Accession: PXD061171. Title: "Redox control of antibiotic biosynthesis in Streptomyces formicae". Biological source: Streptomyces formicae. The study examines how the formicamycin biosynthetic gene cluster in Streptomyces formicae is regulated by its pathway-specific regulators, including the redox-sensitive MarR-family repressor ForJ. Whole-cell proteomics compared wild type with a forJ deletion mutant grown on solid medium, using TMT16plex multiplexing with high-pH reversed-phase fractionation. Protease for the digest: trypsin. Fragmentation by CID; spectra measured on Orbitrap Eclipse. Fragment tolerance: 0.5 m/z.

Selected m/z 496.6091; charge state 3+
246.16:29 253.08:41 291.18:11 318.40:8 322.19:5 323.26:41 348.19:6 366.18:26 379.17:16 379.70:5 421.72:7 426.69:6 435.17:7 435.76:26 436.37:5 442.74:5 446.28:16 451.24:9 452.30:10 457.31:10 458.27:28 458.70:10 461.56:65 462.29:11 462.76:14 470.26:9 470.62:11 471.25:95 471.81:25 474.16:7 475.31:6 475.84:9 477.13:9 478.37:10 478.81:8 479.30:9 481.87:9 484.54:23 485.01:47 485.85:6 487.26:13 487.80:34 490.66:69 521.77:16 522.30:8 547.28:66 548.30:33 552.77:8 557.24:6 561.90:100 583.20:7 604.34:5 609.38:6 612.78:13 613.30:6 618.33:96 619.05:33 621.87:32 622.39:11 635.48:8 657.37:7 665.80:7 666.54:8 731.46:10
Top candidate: (+304.21)-DHISLATAEAR (0.99)
Modifications: a TMTpro tag on the N-terminus | Monoisotopic mass: 1486.8064 Da | Precursor mass error: -0.7 ppm | Matched intensity: 39% | Backbone bonds with an ion: 6 of 10 | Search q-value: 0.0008 | Source protein: Putative carboxypeptidase (KY5_7109, A0A291QKS6) | Location: 161-171
Marked peaks:
618.33	y6
471.25	b6²⁺
490.66	parent-H2O³⁺
547.28	y5
621.87	b9²⁺
246.16	y2
435.76	b5²⁺
366.18	y7²⁺
379.17	b4²⁺
446.28	y4
521.77	b7²⁺
731.46	y7
657.37	b10²⁺